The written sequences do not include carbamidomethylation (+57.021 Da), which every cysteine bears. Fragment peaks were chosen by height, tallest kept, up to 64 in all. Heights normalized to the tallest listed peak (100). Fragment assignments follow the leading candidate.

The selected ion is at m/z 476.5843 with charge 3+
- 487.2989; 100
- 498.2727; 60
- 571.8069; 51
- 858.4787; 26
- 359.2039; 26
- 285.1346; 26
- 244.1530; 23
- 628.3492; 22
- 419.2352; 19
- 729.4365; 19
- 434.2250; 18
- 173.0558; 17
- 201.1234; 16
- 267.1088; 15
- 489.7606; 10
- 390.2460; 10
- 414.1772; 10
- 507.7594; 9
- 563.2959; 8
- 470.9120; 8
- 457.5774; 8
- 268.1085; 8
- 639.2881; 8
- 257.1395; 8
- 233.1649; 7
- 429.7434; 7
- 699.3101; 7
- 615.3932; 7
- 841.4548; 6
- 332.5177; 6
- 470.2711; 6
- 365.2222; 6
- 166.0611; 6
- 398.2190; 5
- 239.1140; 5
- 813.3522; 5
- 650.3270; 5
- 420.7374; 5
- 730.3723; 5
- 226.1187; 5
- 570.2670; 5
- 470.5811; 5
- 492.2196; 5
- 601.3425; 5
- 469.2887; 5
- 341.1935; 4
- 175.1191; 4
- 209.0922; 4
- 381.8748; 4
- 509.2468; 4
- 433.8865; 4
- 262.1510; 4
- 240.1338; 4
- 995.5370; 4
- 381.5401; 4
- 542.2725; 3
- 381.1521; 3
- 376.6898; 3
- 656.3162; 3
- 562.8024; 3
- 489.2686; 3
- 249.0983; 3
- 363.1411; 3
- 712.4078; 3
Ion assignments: 173.0558 b2, 239.1140 int HE-CO, 244.1530 y4 2+, 249.0983 int HE-H2O, 257.1395 int FH-CO, 267.1088 int HE, 285.1346 int FH, 341.1935 int PSR, 363.1411 int HEN-H2O, 365.2222 y6 2+, 381.1521 int HEN, 381.5401 y9 3+, 381.8748 y9 3+ isotope, 390.2460 y3, 398.2190 int LFH, 414.1772 int FHE, 419.2352 y10 3+, 420.7374 y7-H2O 2+, 429.7434 y7 2+, 457.5774 y11 3+, 469.2887 y4-H2O, 470.2711 y4-NH3, 470.5811 precursor-H2O 3+, 470.9120 precursor-NH3 3+, 487.2989 y4, 489.2686 y8-H2O 2+, 489.7606 y8-NH3 2+, 498.2727 y8 2+, 509.2468 int HENK, 542.2725 a5, 562.8024 y9-H2O 2+, 563.2959 y9-NH3 2+, 570.2670 b5, 571.8069 y9 2+, 615.3932 y5, 628.3492 y10 2+, 699.3101 b6, 712.4078 y6-NH3, 729.4365 y6, 813.3522 b7, 841.4548 y7-NH3, 858.4787 y7, 995.5370 y8
Proposed sequence: GDLFHENKPSRK (prob. 99%)
Error: -0.4 ppm
Explained intensity: 78%
Bond coverage: 9 of 11
Source protein: Double-strand break repair protein MRE11 (MRE11, P49959)
Species: Homo sapiens
Termini: one end was not made by the enzyme

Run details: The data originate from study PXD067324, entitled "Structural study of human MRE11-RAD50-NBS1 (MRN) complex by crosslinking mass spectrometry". The sample material stems from Homo sapiens. Enzyme used for proteolysis: trypsin. Spectra from Orbitrap Exploris 480. Multiply charged fragments may be listed at their singly charged m/z, since the data were charge-deconvoluted.